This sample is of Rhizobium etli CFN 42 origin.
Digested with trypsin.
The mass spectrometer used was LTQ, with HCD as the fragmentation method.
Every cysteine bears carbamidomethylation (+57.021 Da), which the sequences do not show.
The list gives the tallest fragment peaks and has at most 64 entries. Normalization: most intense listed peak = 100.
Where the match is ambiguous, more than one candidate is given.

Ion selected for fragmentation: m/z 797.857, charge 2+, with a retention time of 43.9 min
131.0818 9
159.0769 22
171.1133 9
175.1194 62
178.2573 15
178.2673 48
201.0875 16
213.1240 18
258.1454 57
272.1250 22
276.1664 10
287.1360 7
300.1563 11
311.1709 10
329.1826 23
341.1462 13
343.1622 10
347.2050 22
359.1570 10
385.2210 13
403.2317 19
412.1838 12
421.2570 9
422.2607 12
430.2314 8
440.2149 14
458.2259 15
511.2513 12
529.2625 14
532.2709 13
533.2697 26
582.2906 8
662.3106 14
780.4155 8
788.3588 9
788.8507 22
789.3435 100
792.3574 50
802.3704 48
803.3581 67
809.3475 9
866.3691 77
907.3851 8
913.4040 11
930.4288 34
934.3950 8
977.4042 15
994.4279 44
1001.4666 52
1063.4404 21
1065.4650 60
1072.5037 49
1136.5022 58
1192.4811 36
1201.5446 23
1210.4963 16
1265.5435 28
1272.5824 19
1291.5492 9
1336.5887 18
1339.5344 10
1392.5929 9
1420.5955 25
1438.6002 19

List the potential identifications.
#1 RVESSEDMEEVER	0.99

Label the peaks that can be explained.
175.1194 [y1] | 403.2317 [y3] | 532.2709 [y4] | 792.3574 [y6] | 907.3851 [y7] | 1210.4963 [y10] | 1339.5344 [y11] | 1438.6002 [y12] | 385.2210 [b3] | 803.3581 [b7] | 934.3950 [b8] | 1063.4404 [b9] | 1192.4811 [b10] | 1291.5492 [b11] | 1420.5955 [b12] | 287.1360 [y2-NH3] | 1392.5929 [a12] | 788.8507 [p-H2O²⁺] | 789.3435 [p-NH3²⁺]
Likely interfering peptide: SAVAEAAQGM(ox)EGEATR/2 at m/z 797.36, with 159.0769 [b2] | 258.1454 [b3] | 276.1664 [y2] | 329.1826 [b4] | 347.2050 [y3] | 458.2259 [b5] | 529.2625 [b6] | 533.2697 [y5] | 662.3106 [y6] | 809.3475 [y7] | 866.3691 [y8] | 994.4279 [y9] | 1065.4650 [y10] | 1136.5022 [y11] | 1265.5435 [y12] | 1336.5887 [y13]